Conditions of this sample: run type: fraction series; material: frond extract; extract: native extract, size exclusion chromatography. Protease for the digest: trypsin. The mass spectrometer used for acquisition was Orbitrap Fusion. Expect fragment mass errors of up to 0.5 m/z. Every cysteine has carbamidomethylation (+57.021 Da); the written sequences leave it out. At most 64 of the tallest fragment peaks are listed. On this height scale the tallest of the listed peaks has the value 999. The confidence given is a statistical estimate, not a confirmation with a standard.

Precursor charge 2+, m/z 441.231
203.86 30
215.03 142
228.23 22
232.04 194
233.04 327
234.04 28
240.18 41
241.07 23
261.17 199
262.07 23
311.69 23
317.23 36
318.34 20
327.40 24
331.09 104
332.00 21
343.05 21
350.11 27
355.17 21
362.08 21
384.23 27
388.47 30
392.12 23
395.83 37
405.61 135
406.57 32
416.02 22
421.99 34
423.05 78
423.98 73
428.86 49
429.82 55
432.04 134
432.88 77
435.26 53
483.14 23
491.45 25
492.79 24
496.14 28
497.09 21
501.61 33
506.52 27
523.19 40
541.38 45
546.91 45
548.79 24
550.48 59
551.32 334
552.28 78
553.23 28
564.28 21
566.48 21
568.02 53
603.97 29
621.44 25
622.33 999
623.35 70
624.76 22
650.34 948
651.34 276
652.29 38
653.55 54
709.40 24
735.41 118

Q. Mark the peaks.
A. y3 +GIK 317.23; y5 +YA 551.32; y6 +V 650.34; y7^2+ +C 405.61; b2 +AC 232.04; b3 +V 331.09; b6 +YAG 622.33; b7 +I 735.41; b2-17 215.03; prec-18^2+ 432.04; y5 iso1 552.28; b6 iso1 623.35; y6 iso1 651.34

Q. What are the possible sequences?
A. ACVYAGIK 0.99